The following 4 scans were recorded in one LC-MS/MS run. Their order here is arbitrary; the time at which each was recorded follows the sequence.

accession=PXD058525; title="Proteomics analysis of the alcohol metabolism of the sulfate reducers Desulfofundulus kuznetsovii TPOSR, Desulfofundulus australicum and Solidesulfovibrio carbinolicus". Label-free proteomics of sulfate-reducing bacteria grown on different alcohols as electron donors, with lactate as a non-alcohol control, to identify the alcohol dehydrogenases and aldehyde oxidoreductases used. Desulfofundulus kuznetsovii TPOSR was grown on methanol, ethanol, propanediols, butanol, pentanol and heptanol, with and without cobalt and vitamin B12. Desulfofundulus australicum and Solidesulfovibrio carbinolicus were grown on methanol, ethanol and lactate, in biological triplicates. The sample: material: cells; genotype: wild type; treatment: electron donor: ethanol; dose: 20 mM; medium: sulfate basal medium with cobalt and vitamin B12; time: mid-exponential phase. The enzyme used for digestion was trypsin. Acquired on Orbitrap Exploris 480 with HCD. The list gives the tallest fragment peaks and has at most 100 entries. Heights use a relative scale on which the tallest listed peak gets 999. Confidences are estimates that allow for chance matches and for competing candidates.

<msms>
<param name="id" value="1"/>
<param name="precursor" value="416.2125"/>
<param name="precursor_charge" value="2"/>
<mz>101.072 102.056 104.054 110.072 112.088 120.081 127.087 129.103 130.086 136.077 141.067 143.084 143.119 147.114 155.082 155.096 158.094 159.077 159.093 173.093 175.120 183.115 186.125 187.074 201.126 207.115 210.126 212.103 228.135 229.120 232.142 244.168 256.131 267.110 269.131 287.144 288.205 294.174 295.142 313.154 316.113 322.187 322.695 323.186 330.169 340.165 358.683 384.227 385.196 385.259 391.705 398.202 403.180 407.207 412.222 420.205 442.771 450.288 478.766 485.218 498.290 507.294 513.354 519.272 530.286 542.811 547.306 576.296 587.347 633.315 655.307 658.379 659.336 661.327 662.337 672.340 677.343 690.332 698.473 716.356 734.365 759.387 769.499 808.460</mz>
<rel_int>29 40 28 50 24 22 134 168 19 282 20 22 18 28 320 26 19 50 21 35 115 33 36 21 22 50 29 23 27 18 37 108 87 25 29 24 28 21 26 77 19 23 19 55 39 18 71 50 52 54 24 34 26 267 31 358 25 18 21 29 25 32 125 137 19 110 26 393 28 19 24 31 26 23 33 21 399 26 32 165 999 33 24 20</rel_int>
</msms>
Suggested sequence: PGTGVGMGR, 0.99
Identified fragments:
  104.05 immonium M
  112.09 immonium R-NH3
  127.09 a2+
  141.07 internal-GT-H2O
  155.08 b2+
  158.09 y1-NH3+
  159.08 internal-GT
  175.12 y1+
  228.14 a3+
  232.14 y2+
  256.13 b3+
  295.14 b4-H2O+
  313.15 b4+
  330.17 y7-H2O++
  358.68 y8-H2O++
  384.23 a5+
  403.18 y4-NH3+
  407.21 precursor-H2O++
  412.22 b5+
  420.21 y4+
  519.27 y5+
  576.30 y6+
  659.34 y7-H2O+
  677.34 y7+
  716.36 y8-H2O+
  734.37 y8+
Eluted at 11.8 min

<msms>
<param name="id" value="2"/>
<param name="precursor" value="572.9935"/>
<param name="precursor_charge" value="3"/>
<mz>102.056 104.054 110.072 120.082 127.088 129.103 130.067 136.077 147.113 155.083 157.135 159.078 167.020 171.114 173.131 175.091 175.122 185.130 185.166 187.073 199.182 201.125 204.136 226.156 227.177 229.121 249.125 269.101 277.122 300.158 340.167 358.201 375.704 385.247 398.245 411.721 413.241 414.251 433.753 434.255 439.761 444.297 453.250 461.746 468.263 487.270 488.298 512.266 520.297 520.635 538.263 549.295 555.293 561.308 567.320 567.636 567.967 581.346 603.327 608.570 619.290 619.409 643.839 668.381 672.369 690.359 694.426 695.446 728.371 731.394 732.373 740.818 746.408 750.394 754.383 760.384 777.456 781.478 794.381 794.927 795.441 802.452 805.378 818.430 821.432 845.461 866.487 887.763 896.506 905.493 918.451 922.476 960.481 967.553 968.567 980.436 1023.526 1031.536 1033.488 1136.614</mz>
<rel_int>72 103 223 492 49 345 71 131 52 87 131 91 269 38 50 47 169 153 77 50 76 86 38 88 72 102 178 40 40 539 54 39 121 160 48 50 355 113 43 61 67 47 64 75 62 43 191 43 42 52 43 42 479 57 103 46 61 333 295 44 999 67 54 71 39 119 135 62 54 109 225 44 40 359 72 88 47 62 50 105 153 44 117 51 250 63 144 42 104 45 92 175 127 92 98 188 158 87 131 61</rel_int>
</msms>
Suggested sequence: KPGANLLTTAFDANKR, 0.90
Identified fragments:
  120.08 immonium F
  175.12 y1+
  226.16 b2+
  375.70 y6++
  398.25 b8++
  439.76 b9-H2O++
  453.25 internal-PGANL
  461.75 y8++
  468.26 b5+
  488.30 y4+
  512.27 y9++
  549.30 b11-NH3++
  567.32 precursor-NH3+++
  581.35 b6+
  603.33 y5+
  694.43 b7+
  732.37 y6-H2O+
  746.41 y14++
  750.39 y6+
  777.46 b8-H2O+
  794.93 y15++
  821.43 y7+
  896.51 b9+
  922.48 y8+
  967.55 b10+
  1023.53 y9+
  1136.61 y10+
Eluted at 22.4 min

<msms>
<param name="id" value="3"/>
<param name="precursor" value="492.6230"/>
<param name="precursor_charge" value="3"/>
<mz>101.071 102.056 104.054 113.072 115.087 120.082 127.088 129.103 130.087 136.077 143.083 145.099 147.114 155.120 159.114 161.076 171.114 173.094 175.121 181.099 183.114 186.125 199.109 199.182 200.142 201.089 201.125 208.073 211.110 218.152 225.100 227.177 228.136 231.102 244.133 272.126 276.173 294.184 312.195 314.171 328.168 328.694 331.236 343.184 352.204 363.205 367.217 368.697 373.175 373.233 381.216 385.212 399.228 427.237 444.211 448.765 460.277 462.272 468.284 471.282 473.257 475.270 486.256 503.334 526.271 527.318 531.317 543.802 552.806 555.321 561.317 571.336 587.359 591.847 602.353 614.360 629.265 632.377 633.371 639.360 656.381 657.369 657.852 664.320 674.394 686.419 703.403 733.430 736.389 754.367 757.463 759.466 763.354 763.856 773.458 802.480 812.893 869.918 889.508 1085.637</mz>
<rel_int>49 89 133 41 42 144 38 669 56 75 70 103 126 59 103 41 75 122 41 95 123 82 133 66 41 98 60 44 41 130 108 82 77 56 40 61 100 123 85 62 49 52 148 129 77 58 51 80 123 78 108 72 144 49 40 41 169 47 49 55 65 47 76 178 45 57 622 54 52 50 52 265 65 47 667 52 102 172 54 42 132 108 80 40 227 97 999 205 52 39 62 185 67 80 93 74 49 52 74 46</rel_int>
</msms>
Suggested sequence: FKPTLSVTAAELAK, 0.99
Identified fragments:
  102.06 immonium E
  115.09 internal-AA-CO
  120.08 immonium F
  129.10 y1-H2O+
  130.09 y1-NH3+
  143.08 internal-AA
  145.10 internal-TA-CO
  147.11 y1+
  171.11 internal-PT-CO
  173.09 internal-TA
  181.10 internal-PT-H2O
  199.11 internal-PT
  200.14 y2-H2O+
  201.09 internal-AE
  201.13 y2-NH3+
  218.15 y2+
  272.13 internal-AAE
  276.17 b2+
  294.18 b5++
  312.20 internal-PTL
  314.17 internal-AEL
  328.69 b6-H2O++
  331.24 y3+
  352.20 y7++
  373.18 internal-TAAE
  385.21 internal-AAEL
  399.23 internal-PTLS
  460.28 y4+
  531.32 y5+
  543.80 y11-NH3++
  587.36 b5+
  591.85 y12-H2O++
  602.35 y6+
  656.38 b6-H2O+
  657.37 b6-NH3+
  674.39 b6+
  703.40 y7+
  773.46 b7+
  802.48 y8+
  889.51 y9+
  1085.64 y11-H2O+
Eluted at 24.5 min

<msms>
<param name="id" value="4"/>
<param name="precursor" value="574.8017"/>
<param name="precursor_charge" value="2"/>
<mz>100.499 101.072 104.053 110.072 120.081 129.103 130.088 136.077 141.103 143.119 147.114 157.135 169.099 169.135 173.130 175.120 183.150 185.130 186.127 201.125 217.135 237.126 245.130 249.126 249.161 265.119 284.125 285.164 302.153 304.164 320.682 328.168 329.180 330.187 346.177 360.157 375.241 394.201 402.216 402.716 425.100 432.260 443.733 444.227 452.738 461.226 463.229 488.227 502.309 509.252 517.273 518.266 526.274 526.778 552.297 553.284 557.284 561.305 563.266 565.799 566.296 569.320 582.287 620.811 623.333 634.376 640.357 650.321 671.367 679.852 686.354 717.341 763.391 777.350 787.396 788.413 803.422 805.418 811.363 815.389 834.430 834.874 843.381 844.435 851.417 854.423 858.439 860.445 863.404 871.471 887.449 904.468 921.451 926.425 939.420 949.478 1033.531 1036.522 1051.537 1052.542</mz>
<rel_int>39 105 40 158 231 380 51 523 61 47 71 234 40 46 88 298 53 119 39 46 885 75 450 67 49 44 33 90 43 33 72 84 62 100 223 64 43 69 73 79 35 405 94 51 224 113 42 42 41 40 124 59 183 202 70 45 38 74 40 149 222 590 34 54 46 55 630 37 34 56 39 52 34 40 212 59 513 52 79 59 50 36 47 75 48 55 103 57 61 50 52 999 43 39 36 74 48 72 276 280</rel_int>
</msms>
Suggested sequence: PFTYAHGSIR, 0.99
Identified fragments:
  110.07 immonium H
  120.08 immonium F
  136.08 immonium Y
  173.13 internal-SI-CO
  175.12 y1+
  201.13 internal-SI
  217.14 a2+
  237.13 internal-TY-CO
  245.13 b2+
  249.13 internal-FT
  265.12 internal-TY
  285.16 y5++
  320.68 y6++
  328.17 b3-H2O+
  346.18 b3+
  375.24 y3+
  402.22 y7++
  432.26 y4+
  443.73 y8-H2O++
  444.23 y8-NH3++
  452.74 y8++
  517.27 y9-H2O++
  526.27 y9++
  526.78 y9++ isotope
  552.30 y5-NH3+
  565.80 precursor-H2O++
  569.32 y5+
  623.33 y6-NH3+
  640.36 y6+
  717.34 b6+
  803.42 y7+
  843.38 b8-H2O+
  887.45 y8-NH3+
  904.47 y8+
  1033.53 y9-H2O+
  1051.54 y9+
  1052.54 y9+ isotope
Eluted at 24.5 min